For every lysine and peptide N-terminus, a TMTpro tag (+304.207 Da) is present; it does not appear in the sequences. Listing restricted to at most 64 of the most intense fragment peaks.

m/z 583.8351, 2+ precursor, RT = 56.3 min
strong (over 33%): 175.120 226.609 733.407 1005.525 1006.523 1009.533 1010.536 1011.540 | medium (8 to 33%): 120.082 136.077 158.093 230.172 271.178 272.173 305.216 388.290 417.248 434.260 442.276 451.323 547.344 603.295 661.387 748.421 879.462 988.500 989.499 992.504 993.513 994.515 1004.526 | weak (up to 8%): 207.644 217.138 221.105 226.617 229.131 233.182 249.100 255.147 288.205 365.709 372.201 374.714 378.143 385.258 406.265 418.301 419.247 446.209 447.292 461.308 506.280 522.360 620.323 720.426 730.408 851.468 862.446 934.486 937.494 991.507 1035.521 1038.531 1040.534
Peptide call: EINSMIR (prob. 0.99)
Mods: only the fixed ones | Elemental formula: C43[13C]7H88N12[15N]2O15S | Share of listed intensity explained: 30% | Backbone bonds with an ion: 6 of 6 | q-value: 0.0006 | Neutral mass: 1165.656 Da
Fragment matches: 175.120 [y1 +R]; 288.205 [y2 +I]; 419.247 [y3 +M]; 506.280 [y4 +S]; 620.323 [y5 +N]; 733.407 [y6 +I]; 434.260 [b1 +E]; 547.344 [b2 +I]; 661.387 [b3 +N]; 748.421 [b4 +S]; 879.462 [b5 +M]; 158.093 [y1-NH3]; 271.178 [y2-NH3]; 603.295 [y5-NH3]; 730.408 [b4-H2O]; 406.265 [a1]; 720.426 [a4]; 851.468 [a5]; 446.209 [internal INSM]; 305.216 [cleaved tag]

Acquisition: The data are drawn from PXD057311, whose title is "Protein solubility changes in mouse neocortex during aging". Organism(s): Mus musculus. Experimental condition: run type: fraction series; material: neocortex; fraction: basic pH fraction 64. Proteolysis: trypsin. Spectra were recorded on Orbitrap Exploris 480 using HCD fragmentation.